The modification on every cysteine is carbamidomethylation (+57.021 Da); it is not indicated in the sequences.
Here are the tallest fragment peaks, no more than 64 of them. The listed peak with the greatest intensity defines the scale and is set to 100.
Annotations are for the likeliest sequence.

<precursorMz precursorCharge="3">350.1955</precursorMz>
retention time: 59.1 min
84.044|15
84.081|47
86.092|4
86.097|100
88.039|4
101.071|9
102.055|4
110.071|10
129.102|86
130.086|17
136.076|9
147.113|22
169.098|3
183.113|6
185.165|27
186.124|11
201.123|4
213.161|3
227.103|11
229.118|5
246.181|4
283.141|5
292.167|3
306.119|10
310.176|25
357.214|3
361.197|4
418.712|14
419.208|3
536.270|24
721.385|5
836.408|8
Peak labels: y1 +K (147.113) | y2 +Y (310.176) | y4 +PE (536.270) | y6 +GK (721.385) | y6^2+ (361.197) | y7 +D (836.408) | y7^2+ (418.712) | b2 +VI (213.161) | y1-H2O (129.102) | y1-NH3 (130.086) | y2-H2O (292.167) | a2 (185.165) | int. GK (186.124) | int. ID-CO (201.123) | int. PE (227.103) | int. ID (229.118) | E-H2O immonium (84.044) | K-NH3 immonium (84.081) | L/I immonium (86.097) | D immonium (88.039) | E immonium (102.055) | Y immonium (136.076)
First choice: VIDGKPEYK (99%)
Mods: none; Monoisotopic mass: 1047.5601 Da; Source protein: Mitochondrial 2-oxoglutarate/malate carrier protein (misc-1, P90992); Organism: Caenorhabditis elegans; Residues the ladder does not order: V1-I2, G4-K5, P6-E7

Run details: Sample origin: Caenorhabditis elegans. Experimental condition: material: whole animals, neuronal proteins labelled by TurboID; genotype: pan-neuronal pkc-1(A160E) gain of function; pan-neuronal TurboID; time: young adult; extract: streptavidin-enriched proteins, total peptides. The digesting enzyme was trypsin. Note that the data were acquired on Q Exactive HF with HCD fragmentation.